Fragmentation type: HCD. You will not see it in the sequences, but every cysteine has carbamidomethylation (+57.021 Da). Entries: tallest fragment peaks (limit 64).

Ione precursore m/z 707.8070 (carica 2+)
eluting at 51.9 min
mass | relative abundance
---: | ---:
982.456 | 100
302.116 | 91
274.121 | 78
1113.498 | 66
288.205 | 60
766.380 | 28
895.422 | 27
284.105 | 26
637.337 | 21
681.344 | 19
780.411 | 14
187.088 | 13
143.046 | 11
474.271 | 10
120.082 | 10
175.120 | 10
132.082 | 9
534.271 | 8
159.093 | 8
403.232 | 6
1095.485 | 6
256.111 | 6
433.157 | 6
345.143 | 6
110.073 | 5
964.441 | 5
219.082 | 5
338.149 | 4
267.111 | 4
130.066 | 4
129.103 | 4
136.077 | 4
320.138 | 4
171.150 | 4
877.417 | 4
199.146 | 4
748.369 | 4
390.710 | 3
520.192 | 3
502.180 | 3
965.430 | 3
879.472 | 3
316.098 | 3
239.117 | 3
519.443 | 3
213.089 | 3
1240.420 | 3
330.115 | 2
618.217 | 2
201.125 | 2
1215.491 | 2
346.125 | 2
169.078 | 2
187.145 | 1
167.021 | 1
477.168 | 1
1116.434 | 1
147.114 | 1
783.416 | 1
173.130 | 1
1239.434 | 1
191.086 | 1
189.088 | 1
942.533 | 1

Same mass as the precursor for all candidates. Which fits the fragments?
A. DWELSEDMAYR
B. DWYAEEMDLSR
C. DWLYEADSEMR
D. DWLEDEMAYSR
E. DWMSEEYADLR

E fits best.

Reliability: near certain
Fragment matches: 136.08 -> immonium Y, 159.09 -> immonium W, 175.12 -> y1, 191.09 -> internal MS-CO, 219.08 -> internal MS, 274.12 -> a2, 284.11 -> b2-H2O, 288.21 -> y2, 302.12 -> b2, 346.13 -> internal SEE, 403.23 -> y3, 433.16 -> b3, 474.27 -> y4, 477.17 -> internal MSEE, 502.18 -> b4-H2O, 520.19 -> b4, 637.34 -> y5, 748.37 -> y6-H2O, 766.38 -> y6, 877.42 -> y7-H2O, 895.42 -> y7, 964.44 -> y8-H2O, 965.43 -> y8-NH3, 982.46 -> y8, 1095.49 -> y9-H2O, 1113.50 -> y9